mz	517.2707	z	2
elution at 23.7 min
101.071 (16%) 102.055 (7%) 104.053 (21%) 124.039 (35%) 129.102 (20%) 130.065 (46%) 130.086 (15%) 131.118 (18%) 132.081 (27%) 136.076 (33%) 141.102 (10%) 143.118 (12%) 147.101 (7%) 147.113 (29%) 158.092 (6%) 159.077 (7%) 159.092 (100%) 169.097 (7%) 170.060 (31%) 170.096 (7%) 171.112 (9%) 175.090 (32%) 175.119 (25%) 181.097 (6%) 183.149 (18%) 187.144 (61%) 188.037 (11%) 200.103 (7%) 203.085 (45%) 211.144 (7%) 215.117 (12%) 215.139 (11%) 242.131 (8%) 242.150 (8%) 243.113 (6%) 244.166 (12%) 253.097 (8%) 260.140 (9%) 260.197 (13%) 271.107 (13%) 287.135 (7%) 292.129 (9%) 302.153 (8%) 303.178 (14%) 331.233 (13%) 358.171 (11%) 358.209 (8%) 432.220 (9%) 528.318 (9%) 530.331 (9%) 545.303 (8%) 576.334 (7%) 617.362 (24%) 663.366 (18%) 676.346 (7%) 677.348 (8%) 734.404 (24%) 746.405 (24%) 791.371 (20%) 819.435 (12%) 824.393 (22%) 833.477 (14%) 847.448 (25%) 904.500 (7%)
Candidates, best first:
1) WTESAQALK (0.99)
Mods: none | Mass error: +2.7 ppm | Explained intensity: 29% | Cleavages seen: 7 of 8 | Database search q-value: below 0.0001 | Protein match: AAA+ ATPase domain-containing protein (CHLRE_16g685450v5, A0A2K3CUR8) | Location: 3062-3070 | Observed mass: 1032.527 Da | Order not fixed by the main ion series: A5-Q6
Peak labels:
101.071 (16%) [immonium Q] 102.055 (7%) [immonium E] 104.053 (21%) [?] 124.039 (35%) [?] 129.102 (20%) [y1-H2O+] 130.065 (46%) [?] 130.086 (15%) [y1-NH3+] 131.118 (18%) [?] 132.081 (27%) [?] 136.076 (33%) [?] 141.102 (10%) [?] 143.118 (12%) [?] 147.101 (7%) [?] 147.113 (29%) [y1+] 158.092 (6%) [?] 159.077 (7%) [?] 159.092 (100%) [immonium W] 169.097 (7%) [?] 170.060 (31%) [?] 170.096 (7%) [?] 171.112 (9%) [?] 175.090 (32%) [?] 175.119 (25%) [?] 181.097 (6%) [?] 183.149 (18%) [?] 187.144 (61%) [?] 188.037 (11%) [?] 200.103 (7%) [?] 203.085 (45%) [?] 211.144 (7%) [?] 215.117 (12%) [?] 215.139 (11%) [?] 242.131 (8%) [?] 242.150 (8%) [?] 243.113 (6%) [?] 244.166 (12%) [?] 253.097 (8%) [?] 260.140 (9%) [a2+] 260.197 (13%) [y2+] 271.107 (13%) [?] 287.135 (7%) [int(SAQ)] 292.129 (9%) [?] 302.153 (8%) [?] 303.178 (14%) [?] 331.233 (13%) [y3+] 358.171 (11%) [int(SAQA)] 358.209 (8%) [?] 432.220 (9%) [?] 528.318 (9%) [?] 530.331 (9%) [y5+] 545.303 (8%) [?] 576.334 (7%) [?] 617.362 (24%) [y6+] 663.366 (18%) [?] 676.346 (7%) [?] 677.348 (8%) [?] 734.404 (24%) [?] 746.405 (24%) [y7+] 791.371 (20%) [?] 819.435 (12%) [?] 824.393 (22%) [?] 833.477 (14%) [?] 847.448 (25%) [y8+] 904.500 (7%) [?]

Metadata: Sample organism: Chlamydomonas reinhardtii. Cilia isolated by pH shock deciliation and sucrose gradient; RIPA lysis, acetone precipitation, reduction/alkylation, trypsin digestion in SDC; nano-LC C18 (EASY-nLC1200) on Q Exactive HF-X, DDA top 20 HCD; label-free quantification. Sample conditions: strain: 21gr (CC-1690, mt+); genotype: wild type; material: cilia. For digestion, trypsin was used. The technique used to fragment the peptides was HCD.